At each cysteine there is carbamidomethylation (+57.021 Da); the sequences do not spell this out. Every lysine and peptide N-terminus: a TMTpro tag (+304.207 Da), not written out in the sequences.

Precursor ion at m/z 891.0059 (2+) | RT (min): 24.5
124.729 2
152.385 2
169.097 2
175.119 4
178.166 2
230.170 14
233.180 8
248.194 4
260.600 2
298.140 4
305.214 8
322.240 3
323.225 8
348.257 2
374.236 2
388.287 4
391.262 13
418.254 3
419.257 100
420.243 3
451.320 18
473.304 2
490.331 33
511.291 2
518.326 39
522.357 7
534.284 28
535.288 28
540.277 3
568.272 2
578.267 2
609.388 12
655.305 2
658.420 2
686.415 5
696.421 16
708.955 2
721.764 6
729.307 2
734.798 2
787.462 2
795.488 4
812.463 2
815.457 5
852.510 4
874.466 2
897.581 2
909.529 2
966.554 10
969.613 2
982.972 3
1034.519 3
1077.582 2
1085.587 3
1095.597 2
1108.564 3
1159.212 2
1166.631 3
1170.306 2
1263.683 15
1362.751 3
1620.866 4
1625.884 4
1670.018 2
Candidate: NVPAEGGGVSSAK
P(correct): 99%
Mods: only the fixed ones | Elemental formula: C64[13C]14H131N17[15N]4O25 | Precursor error: -0.2 ppm | Bond coverage: 12 of 12 | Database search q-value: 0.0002 | Stretches of unproven order: none
Assignments: 419.257 -> b1; 518.326 -> b2; 490.331 -> a2; 451.320 -> y1; 696.421 -> y4; 1263.683 -> y11; 391.262 -> a1; 609.388 -> y3; 966.554 -> y8; 305.214 -> intact tag; 522.357 -> y2; 686.415 -> b4; 815.457 -> b5; 298.140 -> int PAE; 852.510 -> y6; 795.488 -> y5; 1085.587 -> b9; 1166.631 -> y10; 1362.751 -> y12; 787.462 -> a5; 169.097 -> int PA; 658.420 -> a4; 909.529 -> y7; 1095.597 -> y9; 1077.582 -> y9-H2O

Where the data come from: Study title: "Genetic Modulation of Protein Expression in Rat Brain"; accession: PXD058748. The sample analysed here came from Rattus norvegicus. The sample: material: whole brain. For digestion, trypsin was used. Which instrument and fragmentation? Orbitrap Fusion and HCD.